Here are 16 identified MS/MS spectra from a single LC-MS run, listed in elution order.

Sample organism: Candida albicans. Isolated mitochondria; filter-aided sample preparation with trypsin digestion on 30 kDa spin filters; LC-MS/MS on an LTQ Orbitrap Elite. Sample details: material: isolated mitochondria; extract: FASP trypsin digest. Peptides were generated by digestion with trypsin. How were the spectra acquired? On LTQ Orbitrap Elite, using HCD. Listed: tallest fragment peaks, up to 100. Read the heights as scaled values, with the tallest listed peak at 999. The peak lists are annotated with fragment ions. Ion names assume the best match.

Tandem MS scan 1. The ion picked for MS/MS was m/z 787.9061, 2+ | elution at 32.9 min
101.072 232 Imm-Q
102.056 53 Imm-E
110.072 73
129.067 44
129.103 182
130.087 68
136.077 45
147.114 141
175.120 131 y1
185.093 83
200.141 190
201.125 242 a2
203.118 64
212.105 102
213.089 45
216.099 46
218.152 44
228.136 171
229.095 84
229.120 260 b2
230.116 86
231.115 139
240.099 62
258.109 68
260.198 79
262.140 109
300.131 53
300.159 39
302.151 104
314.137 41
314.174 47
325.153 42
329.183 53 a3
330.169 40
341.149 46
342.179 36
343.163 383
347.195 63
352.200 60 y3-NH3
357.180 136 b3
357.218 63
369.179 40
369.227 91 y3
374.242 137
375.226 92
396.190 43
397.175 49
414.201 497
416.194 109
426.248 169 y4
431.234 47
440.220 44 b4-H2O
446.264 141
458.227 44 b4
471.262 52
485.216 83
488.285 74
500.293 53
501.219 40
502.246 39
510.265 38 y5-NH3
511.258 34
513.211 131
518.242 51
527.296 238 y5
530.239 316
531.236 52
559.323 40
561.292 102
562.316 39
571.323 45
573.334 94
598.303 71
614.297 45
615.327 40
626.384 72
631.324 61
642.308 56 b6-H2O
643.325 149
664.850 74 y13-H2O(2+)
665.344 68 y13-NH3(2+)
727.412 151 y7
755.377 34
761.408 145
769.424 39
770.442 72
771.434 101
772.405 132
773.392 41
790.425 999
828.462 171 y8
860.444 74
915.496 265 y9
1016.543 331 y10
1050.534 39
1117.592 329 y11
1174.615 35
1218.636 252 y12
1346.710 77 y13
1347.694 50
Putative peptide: VEQTTTSTTVTGPPR
Confidence: 0.99
Competing matches: none found
Modifications: none; Formula: C65H111N19O26; Mass error: +1.8 ppm; Neutral mass: 1573.798 Da

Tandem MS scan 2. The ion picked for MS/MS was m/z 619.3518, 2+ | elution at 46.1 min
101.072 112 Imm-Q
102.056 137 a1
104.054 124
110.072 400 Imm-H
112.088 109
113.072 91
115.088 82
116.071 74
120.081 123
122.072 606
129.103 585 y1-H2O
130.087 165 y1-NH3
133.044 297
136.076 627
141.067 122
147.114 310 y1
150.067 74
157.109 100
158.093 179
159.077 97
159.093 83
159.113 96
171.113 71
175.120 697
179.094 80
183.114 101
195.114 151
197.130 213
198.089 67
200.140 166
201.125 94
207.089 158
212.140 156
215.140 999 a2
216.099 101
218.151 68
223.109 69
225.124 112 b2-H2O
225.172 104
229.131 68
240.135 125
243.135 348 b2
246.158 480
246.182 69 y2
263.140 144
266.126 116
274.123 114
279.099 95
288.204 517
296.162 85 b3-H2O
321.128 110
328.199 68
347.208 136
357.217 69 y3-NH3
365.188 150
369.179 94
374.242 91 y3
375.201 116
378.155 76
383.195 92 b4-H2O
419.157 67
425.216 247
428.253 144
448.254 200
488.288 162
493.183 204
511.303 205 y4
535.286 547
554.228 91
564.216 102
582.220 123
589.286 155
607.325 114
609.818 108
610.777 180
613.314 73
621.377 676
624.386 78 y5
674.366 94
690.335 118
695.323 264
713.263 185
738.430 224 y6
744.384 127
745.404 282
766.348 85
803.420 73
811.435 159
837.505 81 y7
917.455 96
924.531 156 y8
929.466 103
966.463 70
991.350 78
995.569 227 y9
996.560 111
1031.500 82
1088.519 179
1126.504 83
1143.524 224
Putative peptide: ELASVNLHQVK
Confidence: 0.99
Competing matches: none found
Modifications: none; Formula: C54H92N16O17; Mass error: +5.2 ppm; Neutral mass: 1236.689 Da

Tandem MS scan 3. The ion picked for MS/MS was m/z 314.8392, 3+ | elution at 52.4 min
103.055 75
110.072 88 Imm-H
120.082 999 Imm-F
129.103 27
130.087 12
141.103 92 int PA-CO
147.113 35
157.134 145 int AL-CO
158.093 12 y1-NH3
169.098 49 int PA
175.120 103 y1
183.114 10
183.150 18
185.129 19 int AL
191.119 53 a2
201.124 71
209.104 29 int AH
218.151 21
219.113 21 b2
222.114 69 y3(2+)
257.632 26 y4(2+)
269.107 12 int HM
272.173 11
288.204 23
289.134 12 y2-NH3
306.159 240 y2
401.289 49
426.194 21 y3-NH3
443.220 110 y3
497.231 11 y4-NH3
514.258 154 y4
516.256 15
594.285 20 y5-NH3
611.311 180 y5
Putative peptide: FALPAHMR
Confidence: 0.99
Competing matches: none found
Modifications: none; Formula: C43H67N13O9S; Mass error: +5.5 ppm; Neutral mass: 941.496 Da

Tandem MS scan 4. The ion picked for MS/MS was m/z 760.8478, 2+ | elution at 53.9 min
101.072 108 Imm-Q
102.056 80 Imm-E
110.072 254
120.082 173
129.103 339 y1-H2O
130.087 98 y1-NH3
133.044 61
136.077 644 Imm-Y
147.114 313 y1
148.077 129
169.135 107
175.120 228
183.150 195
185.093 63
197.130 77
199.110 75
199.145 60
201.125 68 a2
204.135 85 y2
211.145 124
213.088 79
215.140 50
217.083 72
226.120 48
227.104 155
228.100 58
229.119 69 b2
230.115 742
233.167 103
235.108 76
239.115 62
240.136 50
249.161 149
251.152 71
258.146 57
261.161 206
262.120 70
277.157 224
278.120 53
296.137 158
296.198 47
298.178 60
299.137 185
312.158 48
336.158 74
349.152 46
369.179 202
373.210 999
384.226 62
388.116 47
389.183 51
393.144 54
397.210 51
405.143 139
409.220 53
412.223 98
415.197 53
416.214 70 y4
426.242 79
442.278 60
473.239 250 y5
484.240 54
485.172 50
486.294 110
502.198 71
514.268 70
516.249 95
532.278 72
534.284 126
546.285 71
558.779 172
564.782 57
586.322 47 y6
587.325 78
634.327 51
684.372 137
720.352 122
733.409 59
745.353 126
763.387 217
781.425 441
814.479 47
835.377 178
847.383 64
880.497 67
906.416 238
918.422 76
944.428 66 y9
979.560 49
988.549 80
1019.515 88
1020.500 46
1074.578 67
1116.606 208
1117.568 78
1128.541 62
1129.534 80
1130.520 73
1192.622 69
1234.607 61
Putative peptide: LDYGQNDEIGPDGK
Confidence: 0.90
Competing matches: none found
Modifications: none; Formula: C64H97N17O26; Mass error: +1.3 ppm; Neutral mass: 1519.681 Da

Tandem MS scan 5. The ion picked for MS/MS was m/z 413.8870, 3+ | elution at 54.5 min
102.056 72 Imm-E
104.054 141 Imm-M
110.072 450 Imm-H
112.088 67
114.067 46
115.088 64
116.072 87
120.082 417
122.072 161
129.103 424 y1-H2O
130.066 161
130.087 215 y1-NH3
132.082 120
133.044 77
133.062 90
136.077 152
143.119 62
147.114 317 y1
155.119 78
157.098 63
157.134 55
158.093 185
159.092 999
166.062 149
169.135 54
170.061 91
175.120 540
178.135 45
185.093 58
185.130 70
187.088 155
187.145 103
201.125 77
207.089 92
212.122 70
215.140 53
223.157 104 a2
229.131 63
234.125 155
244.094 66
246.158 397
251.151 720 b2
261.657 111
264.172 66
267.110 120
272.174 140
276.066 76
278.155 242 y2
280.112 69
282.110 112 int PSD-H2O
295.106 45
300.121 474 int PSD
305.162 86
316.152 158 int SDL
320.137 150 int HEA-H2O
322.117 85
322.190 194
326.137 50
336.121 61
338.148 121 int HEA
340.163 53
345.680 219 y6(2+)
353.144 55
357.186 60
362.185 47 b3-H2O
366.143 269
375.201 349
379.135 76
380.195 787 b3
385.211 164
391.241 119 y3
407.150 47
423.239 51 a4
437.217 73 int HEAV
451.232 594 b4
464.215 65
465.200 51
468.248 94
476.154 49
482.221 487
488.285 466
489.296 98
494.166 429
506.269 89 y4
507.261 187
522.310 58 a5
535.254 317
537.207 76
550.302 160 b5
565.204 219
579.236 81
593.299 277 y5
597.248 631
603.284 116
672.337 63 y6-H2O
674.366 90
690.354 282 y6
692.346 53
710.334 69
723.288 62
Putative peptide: LHEAVPSDLMK
Confidence: 0.99
Competing matches: none found
Modifications: none; Formula: C54H90N14O17S; Mass error: +5.0 ppm; Neutral mass: 1238.639 Da

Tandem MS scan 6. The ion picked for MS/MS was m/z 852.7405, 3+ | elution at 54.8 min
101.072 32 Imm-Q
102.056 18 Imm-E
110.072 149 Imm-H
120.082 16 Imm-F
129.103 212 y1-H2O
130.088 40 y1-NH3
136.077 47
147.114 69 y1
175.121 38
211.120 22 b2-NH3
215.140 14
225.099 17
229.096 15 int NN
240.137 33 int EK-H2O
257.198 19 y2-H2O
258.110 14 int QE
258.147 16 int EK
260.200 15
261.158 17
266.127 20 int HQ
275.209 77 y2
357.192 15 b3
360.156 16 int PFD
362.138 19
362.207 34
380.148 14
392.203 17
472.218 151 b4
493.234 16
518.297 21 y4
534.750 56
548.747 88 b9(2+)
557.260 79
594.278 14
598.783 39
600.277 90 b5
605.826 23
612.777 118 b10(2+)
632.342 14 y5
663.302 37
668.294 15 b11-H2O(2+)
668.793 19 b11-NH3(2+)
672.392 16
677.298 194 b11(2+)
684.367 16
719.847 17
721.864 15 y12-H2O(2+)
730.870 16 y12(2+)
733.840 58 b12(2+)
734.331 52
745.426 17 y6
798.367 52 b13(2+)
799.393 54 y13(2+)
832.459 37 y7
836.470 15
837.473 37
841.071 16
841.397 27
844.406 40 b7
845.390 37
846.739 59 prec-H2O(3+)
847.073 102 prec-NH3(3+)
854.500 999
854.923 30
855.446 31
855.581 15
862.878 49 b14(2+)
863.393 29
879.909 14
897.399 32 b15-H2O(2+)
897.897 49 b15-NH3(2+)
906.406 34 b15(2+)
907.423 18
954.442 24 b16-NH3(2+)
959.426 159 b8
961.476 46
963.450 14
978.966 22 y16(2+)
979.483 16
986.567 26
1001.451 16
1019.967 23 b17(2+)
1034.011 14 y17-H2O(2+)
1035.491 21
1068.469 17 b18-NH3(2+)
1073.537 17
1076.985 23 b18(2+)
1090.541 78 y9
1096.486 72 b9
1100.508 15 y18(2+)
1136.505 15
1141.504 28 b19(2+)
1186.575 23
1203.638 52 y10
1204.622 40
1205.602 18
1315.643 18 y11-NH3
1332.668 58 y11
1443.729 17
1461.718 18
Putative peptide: AREDQPFDHQEIEESLNNEKK
Confidence: 0.99
Competing matches: none found
Modifications: none; Formula: C107H166N32O41; Mass error: +4.2 ppm; Neutral mass: 2555.200 Da

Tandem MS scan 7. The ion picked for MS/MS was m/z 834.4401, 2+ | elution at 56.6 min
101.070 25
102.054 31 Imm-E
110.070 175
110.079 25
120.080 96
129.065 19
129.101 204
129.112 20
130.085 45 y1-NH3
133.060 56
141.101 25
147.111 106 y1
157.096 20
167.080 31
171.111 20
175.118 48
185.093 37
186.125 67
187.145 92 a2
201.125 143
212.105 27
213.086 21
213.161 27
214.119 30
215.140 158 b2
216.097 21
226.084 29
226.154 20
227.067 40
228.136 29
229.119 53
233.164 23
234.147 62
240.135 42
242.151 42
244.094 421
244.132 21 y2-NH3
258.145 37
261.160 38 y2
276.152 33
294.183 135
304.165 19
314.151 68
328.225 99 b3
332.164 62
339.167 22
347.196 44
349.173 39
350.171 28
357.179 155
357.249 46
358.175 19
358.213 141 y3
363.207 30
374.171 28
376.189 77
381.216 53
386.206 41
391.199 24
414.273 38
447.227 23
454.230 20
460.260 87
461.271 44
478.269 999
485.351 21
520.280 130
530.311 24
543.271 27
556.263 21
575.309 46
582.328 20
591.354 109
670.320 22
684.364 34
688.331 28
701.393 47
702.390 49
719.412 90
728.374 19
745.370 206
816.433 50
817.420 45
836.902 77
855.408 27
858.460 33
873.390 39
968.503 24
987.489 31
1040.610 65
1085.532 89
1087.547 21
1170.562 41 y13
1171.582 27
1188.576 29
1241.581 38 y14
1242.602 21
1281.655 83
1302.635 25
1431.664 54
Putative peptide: TILVAGGGGEGNNGIPNK
Confidence: 0.90
Competing matches: none found
Modifications: none; Formula: C70H118N22O25; Mass error: +1.1 ppm; Neutral mass: 1666.866 Da

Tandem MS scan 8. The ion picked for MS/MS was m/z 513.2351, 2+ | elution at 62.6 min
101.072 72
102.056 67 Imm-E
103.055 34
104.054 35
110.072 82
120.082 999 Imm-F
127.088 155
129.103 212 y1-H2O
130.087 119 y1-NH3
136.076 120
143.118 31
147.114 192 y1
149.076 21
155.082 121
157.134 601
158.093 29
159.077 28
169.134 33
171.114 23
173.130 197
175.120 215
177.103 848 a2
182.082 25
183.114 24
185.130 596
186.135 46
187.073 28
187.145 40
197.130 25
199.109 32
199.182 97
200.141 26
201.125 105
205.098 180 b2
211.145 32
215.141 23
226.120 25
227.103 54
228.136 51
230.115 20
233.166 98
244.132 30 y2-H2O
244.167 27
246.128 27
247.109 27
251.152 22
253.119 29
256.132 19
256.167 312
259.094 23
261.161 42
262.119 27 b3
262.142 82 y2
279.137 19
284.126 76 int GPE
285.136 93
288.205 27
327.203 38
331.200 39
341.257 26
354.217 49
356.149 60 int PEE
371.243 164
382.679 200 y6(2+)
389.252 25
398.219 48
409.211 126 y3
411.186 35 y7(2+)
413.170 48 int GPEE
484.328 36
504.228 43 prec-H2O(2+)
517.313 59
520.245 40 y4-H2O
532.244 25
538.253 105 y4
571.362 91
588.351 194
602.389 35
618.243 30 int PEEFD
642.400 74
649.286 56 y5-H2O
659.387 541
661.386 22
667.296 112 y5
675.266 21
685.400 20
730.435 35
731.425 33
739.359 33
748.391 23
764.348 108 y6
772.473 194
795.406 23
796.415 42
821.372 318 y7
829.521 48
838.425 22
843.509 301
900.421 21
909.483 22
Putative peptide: GFGPEEFDK
Confidence: 0.99
Competing matches: none found
Modifications: none; Formula: C47H64N10O16; Mass error: +5.3 ppm; Neutral mass: 1024.456 Da

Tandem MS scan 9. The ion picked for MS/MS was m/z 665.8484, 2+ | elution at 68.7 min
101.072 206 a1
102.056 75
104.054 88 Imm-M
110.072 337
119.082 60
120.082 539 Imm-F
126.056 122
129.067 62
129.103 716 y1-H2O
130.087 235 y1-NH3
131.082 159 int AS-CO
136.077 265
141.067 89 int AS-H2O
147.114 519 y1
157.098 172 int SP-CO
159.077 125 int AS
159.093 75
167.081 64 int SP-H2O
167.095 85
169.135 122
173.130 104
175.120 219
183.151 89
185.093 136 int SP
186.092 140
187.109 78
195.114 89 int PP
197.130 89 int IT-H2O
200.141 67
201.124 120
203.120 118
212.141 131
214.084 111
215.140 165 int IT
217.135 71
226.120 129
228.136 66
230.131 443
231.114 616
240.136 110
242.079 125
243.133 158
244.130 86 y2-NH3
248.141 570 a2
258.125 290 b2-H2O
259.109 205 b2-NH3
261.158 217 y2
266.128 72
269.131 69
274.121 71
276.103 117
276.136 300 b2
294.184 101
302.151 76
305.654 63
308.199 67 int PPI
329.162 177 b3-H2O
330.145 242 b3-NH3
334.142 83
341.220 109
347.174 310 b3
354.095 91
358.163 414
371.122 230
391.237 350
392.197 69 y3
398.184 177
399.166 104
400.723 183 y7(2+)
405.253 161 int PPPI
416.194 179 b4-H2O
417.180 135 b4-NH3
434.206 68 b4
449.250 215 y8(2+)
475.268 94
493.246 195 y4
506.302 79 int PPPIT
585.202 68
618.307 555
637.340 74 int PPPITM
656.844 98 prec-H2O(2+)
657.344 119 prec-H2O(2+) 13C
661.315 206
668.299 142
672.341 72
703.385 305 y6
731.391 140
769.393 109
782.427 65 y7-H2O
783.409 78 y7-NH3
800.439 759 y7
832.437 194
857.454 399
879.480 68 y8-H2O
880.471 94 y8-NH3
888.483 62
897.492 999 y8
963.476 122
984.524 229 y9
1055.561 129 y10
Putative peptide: QFASPPPITMNK
Confidence: 0.99
Competing matches: none found
Modifications: none; Formula: C60H95N15O17S; Mass error: +5.4 ppm; Neutral mass: 1329.682 Da

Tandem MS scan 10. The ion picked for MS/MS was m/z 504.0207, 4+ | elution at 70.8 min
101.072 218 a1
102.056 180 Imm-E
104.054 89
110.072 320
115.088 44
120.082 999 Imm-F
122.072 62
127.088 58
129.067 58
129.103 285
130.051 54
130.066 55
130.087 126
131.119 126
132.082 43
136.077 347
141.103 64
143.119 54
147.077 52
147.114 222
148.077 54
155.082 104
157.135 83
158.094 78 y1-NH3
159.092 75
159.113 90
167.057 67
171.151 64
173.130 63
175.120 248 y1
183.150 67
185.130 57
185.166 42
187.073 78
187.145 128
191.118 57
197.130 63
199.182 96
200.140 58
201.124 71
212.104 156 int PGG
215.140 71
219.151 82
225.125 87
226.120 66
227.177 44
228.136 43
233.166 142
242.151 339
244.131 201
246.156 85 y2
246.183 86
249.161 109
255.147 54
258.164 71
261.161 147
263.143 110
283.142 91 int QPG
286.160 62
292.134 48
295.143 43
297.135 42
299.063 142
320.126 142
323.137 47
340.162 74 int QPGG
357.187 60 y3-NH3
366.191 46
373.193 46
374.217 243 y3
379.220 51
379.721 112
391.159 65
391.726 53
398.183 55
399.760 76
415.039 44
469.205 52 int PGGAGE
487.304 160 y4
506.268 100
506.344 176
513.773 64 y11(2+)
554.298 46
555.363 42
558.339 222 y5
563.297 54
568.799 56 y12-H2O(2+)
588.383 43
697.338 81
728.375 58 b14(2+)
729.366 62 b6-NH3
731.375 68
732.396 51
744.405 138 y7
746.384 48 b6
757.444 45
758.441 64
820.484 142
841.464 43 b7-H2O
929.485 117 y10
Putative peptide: QKVENFIQPGGAGEALQAR
Confidence: 0.99
Competing matches: none found
Modifications: none; Formula: C87H141N27O28; Mass error: +4.8 ppm; Neutral mass: 2012.054 Da

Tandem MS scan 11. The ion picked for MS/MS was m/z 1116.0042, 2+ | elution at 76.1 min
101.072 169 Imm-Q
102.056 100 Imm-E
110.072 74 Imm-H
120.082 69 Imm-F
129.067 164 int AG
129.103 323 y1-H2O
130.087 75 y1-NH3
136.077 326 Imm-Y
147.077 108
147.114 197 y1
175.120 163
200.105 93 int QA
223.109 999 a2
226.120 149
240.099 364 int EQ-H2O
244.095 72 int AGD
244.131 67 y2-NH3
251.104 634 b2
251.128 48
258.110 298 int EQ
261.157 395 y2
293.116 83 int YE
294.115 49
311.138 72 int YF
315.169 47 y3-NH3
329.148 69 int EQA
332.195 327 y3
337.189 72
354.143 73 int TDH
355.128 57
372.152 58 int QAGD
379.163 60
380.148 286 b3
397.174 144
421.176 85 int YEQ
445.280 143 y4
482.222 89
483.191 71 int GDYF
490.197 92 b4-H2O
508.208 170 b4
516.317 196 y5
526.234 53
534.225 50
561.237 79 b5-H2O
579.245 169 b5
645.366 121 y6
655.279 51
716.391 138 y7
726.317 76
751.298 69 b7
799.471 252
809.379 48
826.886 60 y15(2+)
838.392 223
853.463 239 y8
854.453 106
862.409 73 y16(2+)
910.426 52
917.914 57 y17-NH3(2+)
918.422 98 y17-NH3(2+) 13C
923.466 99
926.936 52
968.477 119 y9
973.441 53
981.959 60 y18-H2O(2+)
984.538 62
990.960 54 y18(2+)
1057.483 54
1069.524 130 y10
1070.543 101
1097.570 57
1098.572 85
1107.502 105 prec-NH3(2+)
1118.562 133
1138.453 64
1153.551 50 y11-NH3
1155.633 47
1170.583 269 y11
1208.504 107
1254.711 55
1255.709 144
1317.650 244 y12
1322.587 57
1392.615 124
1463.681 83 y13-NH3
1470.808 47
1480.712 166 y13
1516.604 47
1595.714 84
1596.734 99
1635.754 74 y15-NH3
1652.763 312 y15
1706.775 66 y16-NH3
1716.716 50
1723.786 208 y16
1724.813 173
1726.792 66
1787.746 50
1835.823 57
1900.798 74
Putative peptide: SYEQAGDYFTTDHAEALANK
Confidence: 0.99
Competing matches: none found
Modifications: none; Formula: C97H139N25O36; Mass error: +5.6 ppm; Neutral mass: 2229.994 Da

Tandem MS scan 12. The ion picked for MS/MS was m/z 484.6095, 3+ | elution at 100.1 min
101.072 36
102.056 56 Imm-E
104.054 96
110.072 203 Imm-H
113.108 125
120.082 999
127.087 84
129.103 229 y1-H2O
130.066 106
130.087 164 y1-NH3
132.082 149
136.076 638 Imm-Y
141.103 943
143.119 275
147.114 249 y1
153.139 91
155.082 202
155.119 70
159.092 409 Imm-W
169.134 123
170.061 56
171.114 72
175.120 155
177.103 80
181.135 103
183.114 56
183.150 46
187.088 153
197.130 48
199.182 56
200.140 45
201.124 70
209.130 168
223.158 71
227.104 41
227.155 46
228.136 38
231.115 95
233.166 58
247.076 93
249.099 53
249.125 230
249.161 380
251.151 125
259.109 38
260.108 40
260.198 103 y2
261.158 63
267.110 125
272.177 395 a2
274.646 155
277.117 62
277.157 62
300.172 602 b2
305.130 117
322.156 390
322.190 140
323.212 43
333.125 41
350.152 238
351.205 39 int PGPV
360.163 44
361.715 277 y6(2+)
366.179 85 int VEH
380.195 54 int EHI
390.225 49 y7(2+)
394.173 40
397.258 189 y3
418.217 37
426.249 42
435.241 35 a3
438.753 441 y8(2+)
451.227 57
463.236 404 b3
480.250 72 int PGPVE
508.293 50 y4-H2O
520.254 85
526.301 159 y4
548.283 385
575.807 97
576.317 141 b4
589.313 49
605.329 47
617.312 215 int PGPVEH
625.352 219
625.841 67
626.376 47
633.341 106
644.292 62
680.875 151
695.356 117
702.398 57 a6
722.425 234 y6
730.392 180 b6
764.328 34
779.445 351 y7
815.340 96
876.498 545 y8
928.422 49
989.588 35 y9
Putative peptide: IWYLPGPVEHIK
Confidence: 0.99
Competing matches: none found
Modifications: none; Formula: C72H106N16O16; Mass error: +6.5 ppm; Neutral mass: 1450.807 Da

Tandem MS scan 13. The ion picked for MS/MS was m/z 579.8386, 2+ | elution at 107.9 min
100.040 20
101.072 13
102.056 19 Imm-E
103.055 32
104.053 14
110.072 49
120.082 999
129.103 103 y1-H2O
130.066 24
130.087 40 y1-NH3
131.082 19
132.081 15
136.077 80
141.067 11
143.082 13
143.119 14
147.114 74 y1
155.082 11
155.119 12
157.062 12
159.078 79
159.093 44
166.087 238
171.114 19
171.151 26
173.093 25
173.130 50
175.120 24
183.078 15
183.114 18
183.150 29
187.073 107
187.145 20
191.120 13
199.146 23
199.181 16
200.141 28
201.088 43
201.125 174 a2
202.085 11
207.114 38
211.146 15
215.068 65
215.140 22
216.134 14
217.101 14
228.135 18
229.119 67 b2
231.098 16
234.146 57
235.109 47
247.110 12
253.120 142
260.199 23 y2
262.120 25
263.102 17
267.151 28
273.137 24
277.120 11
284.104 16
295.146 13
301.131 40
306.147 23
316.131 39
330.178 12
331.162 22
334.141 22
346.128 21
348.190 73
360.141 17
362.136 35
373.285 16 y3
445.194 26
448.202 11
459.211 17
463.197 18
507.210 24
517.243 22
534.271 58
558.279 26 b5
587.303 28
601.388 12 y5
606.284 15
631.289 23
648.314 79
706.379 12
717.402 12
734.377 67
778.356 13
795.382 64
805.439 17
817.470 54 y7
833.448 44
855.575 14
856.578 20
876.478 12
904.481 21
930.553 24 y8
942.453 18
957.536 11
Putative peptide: DLISEEVLIK
Confidence: 0.90
Competing matches: none found
Modifications: none; Formula: C52H91N11O18; Mass error: +7.2 ppm; Neutral mass: 1157.663 Da

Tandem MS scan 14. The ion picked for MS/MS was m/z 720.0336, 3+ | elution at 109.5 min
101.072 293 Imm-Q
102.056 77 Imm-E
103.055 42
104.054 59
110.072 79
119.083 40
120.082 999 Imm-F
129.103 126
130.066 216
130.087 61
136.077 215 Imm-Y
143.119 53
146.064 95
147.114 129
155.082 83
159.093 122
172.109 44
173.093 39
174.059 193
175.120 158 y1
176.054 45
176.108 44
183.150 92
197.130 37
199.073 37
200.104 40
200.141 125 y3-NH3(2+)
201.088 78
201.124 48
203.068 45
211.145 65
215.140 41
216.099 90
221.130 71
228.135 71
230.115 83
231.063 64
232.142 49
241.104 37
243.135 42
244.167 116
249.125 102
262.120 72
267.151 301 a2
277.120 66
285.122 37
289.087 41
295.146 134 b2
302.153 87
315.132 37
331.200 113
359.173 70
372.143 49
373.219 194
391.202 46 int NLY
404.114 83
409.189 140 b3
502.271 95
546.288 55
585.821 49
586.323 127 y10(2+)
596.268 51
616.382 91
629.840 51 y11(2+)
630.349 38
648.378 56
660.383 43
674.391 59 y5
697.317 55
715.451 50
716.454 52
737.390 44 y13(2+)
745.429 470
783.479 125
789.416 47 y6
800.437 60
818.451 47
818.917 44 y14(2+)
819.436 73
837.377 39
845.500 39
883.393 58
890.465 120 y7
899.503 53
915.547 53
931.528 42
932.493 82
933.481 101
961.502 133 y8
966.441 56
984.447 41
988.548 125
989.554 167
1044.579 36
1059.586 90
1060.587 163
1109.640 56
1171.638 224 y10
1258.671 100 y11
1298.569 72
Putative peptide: FFNLYSQSPLATDEELKR
Confidence: 0.99
Competing matches: none found
Modifications: none; Formula: C98H148N24O31; Mass error: +2.2 ppm; Neutral mass: 2157.079 Da
Looks chimeric with: LESHETWTQEGIPGFLSPK (3+), giving 147.114 [y1] | 243.135 [b2] | 244.167 [y2] | 331.200 [y3] | 596.268 [b5] | 648.378 [y6] | 697.317 [b6] | 745.429 [y7] | 984.447 [b8] | 1044.579 [y10] | 1298.569 [b11]

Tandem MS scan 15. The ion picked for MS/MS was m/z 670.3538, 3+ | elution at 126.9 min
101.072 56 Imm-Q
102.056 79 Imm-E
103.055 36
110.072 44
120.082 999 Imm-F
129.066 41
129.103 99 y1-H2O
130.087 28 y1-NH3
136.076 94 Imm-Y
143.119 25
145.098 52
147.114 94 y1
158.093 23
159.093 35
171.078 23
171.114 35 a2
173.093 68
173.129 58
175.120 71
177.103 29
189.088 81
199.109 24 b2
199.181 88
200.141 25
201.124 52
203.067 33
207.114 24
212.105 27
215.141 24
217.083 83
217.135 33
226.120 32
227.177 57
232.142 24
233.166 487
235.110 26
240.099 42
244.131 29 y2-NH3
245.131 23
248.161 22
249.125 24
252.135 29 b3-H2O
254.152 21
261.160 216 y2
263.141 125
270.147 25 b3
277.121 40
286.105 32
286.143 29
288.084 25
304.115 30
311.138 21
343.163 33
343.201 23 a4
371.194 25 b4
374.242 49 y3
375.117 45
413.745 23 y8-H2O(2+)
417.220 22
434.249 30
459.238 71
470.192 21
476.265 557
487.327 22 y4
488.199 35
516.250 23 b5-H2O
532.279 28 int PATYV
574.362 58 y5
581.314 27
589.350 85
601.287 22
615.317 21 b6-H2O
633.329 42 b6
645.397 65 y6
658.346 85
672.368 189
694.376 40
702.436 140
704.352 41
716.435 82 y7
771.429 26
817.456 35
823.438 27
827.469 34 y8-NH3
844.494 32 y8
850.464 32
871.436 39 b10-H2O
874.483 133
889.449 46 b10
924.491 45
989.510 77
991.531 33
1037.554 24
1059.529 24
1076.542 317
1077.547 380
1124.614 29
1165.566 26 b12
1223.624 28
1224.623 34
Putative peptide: TPATYVAAGGFEQAASLLNK
Confidence: 0.99
Competing matches: none found
Modifications: none; Formula: C90H141N23O29; Mass error: +6.5 ppm; Neutral mass: 2008.040 Da
Looks chimeric with: LFSDGDLIPFGR (2+), giving 175.120 [y1] | 232.142 [y2] | 476.265 [y4] | 589.350 [y5] | 702.436 [y6] | 817.456 [y7] | 874.483 [y8] | 989.510 [y9] | 1076.542 [y10]

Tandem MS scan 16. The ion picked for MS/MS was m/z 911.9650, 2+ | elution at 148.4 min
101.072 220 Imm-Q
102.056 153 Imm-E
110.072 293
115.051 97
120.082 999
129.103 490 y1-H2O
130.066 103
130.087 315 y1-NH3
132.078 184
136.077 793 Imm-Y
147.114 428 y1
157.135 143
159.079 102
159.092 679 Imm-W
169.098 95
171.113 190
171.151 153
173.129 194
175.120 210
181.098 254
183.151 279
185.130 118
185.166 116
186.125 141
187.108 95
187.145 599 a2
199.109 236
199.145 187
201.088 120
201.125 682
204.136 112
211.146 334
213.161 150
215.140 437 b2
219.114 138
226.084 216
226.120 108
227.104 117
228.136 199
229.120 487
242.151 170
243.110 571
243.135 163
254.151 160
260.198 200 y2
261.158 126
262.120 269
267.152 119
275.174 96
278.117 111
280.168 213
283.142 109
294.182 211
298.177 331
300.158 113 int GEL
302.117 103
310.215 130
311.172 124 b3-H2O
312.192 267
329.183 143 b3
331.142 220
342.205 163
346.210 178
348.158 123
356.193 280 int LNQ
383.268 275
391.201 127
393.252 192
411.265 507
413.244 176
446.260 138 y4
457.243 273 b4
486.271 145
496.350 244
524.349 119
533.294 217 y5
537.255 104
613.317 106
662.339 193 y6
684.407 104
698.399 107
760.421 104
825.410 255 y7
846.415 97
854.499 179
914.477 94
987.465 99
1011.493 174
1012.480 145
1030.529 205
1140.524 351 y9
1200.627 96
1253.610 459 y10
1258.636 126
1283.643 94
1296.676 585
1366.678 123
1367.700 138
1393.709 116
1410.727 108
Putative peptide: TLNQIIEWYESGELK
Confidence: 0.90
Competing matches: none found
Modifications: none; Formula: C83H127N19O27; Mass error: +0.3 ppm; Neutral mass: 1821.915 Da